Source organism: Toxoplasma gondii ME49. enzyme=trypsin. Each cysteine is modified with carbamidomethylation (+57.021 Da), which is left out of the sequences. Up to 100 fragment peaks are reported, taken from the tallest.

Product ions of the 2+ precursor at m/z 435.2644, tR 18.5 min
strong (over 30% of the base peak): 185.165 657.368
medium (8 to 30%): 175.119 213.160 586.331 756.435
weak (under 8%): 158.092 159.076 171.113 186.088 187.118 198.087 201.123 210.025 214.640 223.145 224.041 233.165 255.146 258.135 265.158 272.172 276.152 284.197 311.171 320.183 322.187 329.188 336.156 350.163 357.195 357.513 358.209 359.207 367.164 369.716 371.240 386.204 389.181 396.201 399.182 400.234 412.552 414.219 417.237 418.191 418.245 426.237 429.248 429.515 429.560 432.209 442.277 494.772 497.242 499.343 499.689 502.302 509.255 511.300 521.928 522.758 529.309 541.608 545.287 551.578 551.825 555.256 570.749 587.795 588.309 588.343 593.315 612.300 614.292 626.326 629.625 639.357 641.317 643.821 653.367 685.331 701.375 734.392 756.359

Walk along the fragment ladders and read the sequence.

For precursor m/z 435.2644 and charge 2+: neutral mass 868.514 Da.

Reading from the C-terminal end, the y series starts at water plus a proton (19.018):
y1 175.119: +156.101 = R
y2 272.172: +97.053 = P
y3 371.240: +99.068 = V
y4 442.277: +71.037 = A
y5 529.309: +87.032 = S
y6 586.331: +57.022 = G
y7 657.368: +71.037 = A
y8 756.435: +99.067 = V
MH+ - last y ion: 113.09 = L/I

b series, N-terminal end first, starting from the mass of a proton (1.007):
b2 213.160: +212.153 = a gap (could be L/I + V, in either order)
b3 284.197: +71.037 = A

Spectrum assigned to LVAGSAVPR (calc. 868.513 Da). The masses do not tell L from I, so that choice is not read from the ladders.

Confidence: 0.99
What each peak is:
158.09: y1-NH3
159.08: internal-SA
171.11: internal-VA
175.12: y1
185.17: a2
213.16: b2
255.15: y2-NH3
265.16: y5²⁺
272.17: y2
284.20: b3
320.18: y7-H2O²⁺
329.19: y7²⁺
369.72: y8-H2O²⁺
371.24: y3
442.28: y4
511.30: y5-H2O
529.31: y5
586.33: y6
639.36: y7-H2O
657.37: y7
756.44: y8